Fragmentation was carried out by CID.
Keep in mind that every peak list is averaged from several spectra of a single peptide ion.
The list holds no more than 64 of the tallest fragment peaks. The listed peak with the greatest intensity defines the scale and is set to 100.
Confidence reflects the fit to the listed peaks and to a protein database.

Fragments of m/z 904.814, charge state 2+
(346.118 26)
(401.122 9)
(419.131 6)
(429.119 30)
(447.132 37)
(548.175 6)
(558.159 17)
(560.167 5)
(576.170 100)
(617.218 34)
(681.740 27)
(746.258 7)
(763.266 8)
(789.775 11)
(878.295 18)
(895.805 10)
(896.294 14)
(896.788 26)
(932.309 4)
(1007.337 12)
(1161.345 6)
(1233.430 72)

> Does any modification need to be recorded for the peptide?
No, none to report.

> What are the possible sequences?
1) DDSEEPEEDDDNDER 99%

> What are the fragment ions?
y6+ = 763.27; y7+ = 878.30; y8+ = 1007.34; y10+ = 1233.43; y10++ = 617.22; y11++ = 681.74; y12++ = 746.26; y13++ = 789.78; b4+ = 447.13; b5+ = 576.17; b10+ = 1161.35; b4-H2O+ = 429.12; b5-H2O+ = 558.16; a4+ = 419.13; a5+ = 548.18; parent-H2O++ = 895.81; parent-NH3++ = 896.29; int(SEE) = 346.12; parent-NH3++ iso1 = 896.79

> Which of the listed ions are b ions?
b4, b5 and b10.

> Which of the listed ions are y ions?
y6, y7, y8, y10, y11, y12 and y13.